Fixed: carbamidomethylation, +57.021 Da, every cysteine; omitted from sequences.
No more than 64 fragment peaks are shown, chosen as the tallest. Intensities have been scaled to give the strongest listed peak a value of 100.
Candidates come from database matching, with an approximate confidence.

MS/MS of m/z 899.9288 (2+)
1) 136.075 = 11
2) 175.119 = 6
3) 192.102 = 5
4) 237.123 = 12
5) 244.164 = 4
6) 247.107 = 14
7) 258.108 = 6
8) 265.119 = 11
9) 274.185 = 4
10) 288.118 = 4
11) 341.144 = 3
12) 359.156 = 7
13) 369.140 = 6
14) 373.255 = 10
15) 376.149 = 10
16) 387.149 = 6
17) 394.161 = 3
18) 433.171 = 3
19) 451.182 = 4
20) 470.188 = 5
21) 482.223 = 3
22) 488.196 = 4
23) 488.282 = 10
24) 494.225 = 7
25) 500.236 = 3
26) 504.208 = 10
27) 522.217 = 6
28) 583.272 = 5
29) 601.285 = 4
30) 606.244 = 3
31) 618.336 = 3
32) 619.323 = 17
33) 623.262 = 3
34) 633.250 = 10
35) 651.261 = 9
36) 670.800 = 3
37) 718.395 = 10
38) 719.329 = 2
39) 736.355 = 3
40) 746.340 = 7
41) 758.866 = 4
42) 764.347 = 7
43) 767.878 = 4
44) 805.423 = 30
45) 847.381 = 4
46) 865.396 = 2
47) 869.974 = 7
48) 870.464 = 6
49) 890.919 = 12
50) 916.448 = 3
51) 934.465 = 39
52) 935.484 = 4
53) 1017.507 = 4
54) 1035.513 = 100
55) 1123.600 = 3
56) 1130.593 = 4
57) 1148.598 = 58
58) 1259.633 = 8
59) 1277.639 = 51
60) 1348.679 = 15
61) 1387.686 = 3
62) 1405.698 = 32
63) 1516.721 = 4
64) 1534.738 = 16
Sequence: YTEGAELTESVMDVVR
Chance of being right: 99%
Molecular formula: C76H123N19O29S; Error: -1.4 ppm; Cleavages seen: 14 of 15; Measured neutral mass: 1797.843 Da; Residues whose order the peaks leave open: Y1-T2
Matched peaks:
175.119: y1 +R
274.185: y2 +V
373.255: y3 +V
488.282: y4 +D
619.323: y5 +M
718.395: y6 +V
805.423: y7 +S
934.465: y8 +E
1035.513: y9 +T
1148.598: y10 +L
1277.639: y11 +E
1348.679: y12 +A
1405.698: y13 +G
1534.738: y14 +E
767.878: y14^2
265.119: b2 +YT
394.161: b3 +E
451.182: b4 +G
522.217: b5 +A
651.261: b6 +E
764.347: b7 +L
865.396: b8 +T
916.448: y8-H2O
1017.507: y9-H2O
1130.593: y10-H2O
1259.633: y11-H2O
1387.686: y13-H2O
1516.721: y14-H2O
758.866: y14-H2O^2
247.107: b2-H2O
376.149: b3-H2O
433.171: b4-H2O
504.208: b5-H2O
633.250: b6-H2O
746.340: b7-H2O
847.381: b8-H2O
237.123: a2
494.225: a5
623.262: a6
736.355: a7
890.919: precursor-H2O^2
258.108: int EGA
288.118: int TEG
359.156: int TEGA
387.149: int EGAE
136.075: imm Y

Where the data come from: Frag. method: HCD. Sample: chemically synthesised peptides.